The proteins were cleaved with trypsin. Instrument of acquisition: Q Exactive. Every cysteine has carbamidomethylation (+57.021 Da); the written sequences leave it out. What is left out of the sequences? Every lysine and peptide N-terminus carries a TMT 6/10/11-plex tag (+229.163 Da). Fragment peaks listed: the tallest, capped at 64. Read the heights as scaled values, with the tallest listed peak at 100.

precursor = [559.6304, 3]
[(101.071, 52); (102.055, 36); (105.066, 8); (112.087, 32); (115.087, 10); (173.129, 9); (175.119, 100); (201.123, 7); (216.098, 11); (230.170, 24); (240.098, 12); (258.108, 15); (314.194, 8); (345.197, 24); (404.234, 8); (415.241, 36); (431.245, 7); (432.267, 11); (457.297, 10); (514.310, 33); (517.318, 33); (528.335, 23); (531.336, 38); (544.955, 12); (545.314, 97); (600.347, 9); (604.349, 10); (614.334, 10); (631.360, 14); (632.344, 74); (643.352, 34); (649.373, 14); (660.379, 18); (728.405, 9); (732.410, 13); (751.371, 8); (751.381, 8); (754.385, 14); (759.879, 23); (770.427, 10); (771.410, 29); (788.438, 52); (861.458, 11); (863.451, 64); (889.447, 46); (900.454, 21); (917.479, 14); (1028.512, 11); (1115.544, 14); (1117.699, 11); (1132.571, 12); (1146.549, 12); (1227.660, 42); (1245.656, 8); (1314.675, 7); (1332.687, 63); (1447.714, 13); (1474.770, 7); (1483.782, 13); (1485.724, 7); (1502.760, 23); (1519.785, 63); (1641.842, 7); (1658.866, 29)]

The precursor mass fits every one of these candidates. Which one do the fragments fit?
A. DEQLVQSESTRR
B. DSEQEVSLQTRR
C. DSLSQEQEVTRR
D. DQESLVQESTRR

C. Matched b and y ions per candidate: 5 for A, 6 for B, 15 for C and 5 for D.

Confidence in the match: firm, 99%
What each peak is:
- immonium Q, 101.071
- immonium E, 102.055
- immonium R-NH3, 112.087
- internal SL-CO, 173.129
- y1, 175.119
- internal SL, 201.123
- internal SQ, 216.098
- whole tag, 230.170
- internal QE-H2O, 240.098
- internal QE, 258.108
- y2-NH3, 314.194
- b1, 345.197
- a2, 404.234
- y3-NH3, 415.241
- y3, 432.267
- y4-NH3, 514.310
- a3, 517.318
- y4, 531.336
- b3, 545.314
- a4, 604.349
- b4-H2O, 614.334
- b4, 632.344
- y5-NH3, 643.352
- y5, 660.379
- y6-H2O, 770.427
- y6-NH3, 771.410
- y6, 788.438
- b6, 889.447
- y7-NH3, 900.454
- y7, 917.479
- y8-NH3, 1028.512
- y9-NH3, 1115.544
- y9, 1132.571
- b8, 1146.549
- y10, 1245.656
- y11-H2O, 1314.675
- y11, 1332.687
- a11, 1474.770
- b11, 1502.760